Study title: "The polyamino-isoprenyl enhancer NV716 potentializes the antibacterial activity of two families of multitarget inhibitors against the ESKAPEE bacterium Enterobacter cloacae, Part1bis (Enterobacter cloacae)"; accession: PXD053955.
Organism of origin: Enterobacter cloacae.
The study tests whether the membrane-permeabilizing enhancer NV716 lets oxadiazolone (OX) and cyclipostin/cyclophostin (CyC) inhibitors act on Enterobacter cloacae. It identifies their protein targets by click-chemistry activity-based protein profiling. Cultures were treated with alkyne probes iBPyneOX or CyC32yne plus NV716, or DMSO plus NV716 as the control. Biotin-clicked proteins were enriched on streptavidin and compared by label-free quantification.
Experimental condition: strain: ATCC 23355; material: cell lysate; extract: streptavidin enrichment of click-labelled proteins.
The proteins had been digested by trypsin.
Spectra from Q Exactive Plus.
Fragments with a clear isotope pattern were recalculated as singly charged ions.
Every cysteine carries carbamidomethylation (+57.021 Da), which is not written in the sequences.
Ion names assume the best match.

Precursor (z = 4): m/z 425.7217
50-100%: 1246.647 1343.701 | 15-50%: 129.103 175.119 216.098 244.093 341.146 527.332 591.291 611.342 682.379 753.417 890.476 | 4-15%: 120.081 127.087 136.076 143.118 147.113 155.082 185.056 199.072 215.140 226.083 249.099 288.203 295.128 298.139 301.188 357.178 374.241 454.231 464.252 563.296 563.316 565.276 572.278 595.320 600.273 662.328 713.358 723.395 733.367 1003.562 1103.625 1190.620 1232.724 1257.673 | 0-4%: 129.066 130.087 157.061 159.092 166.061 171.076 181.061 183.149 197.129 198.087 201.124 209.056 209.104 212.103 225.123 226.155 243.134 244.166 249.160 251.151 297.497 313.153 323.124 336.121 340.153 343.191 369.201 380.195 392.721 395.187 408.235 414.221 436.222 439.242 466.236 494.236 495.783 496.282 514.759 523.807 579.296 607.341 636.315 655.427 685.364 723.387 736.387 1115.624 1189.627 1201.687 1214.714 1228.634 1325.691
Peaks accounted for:
- y1, 175.119
- y2, 288.203
- y4, 611.342
- y5, 682.379
- y6, 753.417
- y7, 890.476
- y7^3, 297.497
- y8, 1003.562
- y10, 1189.627
- y10^2, 595.320
- y11, 1246.647
- y12, 1343.701
- b2, 244.093
- b3, 357.178
- b4, 454.231
- y3-NH3, 408.235
- y6-NH3, 736.387
- y11-H2O, 1228.634
- y12-H2O, 1325.691
- b2-H2O, 226.083
- b3-NH3, 340.153
- b4-H2O, 436.222
- a2, 216.098
- internal PG-CO, 127.087
- internal PG, 155.082
- internal HA, 209.104
- internal PGG, 212.103
- internal EL-CO, 215.140
- internal EL-H2O, 225.123
- internal EL, 243.134
- internal IH, 251.151
- internal PGGE, 341.146
- internal EIH, 380.195
- internal PGGEIH, 591.291
- imm(W), 159.092
First choice: NELPGGEIHAAWHLR - 50%; alternatively NELPGGEIHAAWHIR - 50%
Mass alone cannot separate the I and L versions.
Neutral mass: 1698.858 Da